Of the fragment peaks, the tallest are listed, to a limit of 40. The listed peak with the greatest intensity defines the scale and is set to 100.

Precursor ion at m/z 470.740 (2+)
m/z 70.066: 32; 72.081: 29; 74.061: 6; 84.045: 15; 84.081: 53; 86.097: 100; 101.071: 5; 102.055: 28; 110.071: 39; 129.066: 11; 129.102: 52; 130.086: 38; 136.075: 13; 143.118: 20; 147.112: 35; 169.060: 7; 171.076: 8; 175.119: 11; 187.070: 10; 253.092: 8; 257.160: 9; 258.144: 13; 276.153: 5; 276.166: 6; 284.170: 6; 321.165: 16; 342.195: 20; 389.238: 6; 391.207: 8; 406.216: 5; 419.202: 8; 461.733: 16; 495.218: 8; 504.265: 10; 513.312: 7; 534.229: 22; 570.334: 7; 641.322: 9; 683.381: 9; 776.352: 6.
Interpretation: EGIHDLEK, probability 95%
PTMs: none | Calculated monoisotopic mass: 939.4662 Da | Matched intensity: 71% | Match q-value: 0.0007 | Measured neutral mass: 939.465 Da | Stretches of unproven order: none
Assigned peaks:
m/z 70.066: 32 ?; 72.081: 29 ?; 74.061: 6 ?; 84.045: 15 imm(E-H2O); 84.081: 53 imm(K-NH3); 86.097: 100 imm(L/I); 101.071: 5 ?; 102.055: 28 a1; 110.071: 39 imm(H); 129.066: 11 ?; 129.102: 52 y1-H2O; 130.086: 38 y1-NH3; 136.075: 13 ?; 143.118: 20 ?; 147.112: 35 y1; 169.060: 7 b2-H2O; 171.076: 8 ?; 175.119: 11 ?; 187.070: 10 b2; 253.092: 8 int(HD); 257.160: 9 ?; 258.144: 13 y2-H2O; 276.153: 5 y2; 276.166: 6 ?; 284.170: 6 ?; 321.165: 16 y5^2; 342.195: 20 ?; 389.238: 6 y3; 391.207: 8 ?; 406.216: 5 y7^2; 419.202: 8 b4-H2O; 461.733: 16 prec-H2O^2; 495.218: 8 int(HDLE); 504.265: 10 y4; 513.312: 7 ?; 534.229: 22 b5-H2O; 570.334: 7 ?; 641.322: 9 y5; 683.381: 9 ?; 776.352: 6 b7-H2O.

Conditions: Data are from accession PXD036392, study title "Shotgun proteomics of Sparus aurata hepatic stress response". Sample source (organism): Sparus aurata. Conditions of this sample: material: liver; trial: net handling; time: 45 days. Protease used: trypsin. The mass spectrometer was Q Exactive.